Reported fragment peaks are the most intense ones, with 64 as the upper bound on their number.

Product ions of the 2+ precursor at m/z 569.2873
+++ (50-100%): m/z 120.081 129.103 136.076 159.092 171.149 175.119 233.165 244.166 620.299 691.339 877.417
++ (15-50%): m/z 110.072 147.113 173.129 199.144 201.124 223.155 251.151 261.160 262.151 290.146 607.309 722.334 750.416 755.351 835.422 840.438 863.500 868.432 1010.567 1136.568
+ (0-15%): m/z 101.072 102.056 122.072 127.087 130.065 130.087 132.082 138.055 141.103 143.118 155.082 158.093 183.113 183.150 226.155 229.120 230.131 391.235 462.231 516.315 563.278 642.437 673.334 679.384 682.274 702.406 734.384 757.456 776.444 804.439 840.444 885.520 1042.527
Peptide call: FLWAGTAESR - 0.99
Calculated mass: 1136.5615 Da
Precursor mass error: -1.2 ppm
Backbone bonds with an ion: 7 of 9
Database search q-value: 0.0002
Organism: Trypanosoma brucei
Observed mass: 1136.560 Da
Order not shown by the fragments: F1-L2, A7-E8
Annotation:
ion	m/z
y7	691.339
y8	877.417
imm F	120.081
y6	620.299
imm W	159.092
y1	175.119
a2	233.165
b2	261.160
y2	262.151
y5	563.278
imm E	102.056
y7-H2O	673.334
y1-NH3	158.093
y4	462.231

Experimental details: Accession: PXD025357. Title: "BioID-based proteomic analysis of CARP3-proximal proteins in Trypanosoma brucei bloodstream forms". Derived from Trypanosoma brucei. Experimental condition: material: cells; time: bloodstream form. The peptides come from proteins digested with trypsin. The spectra were recorded on Q Exactive. Peaks come from MaxQuant's processed lists, in which most multiply charged fragments are given as 1+.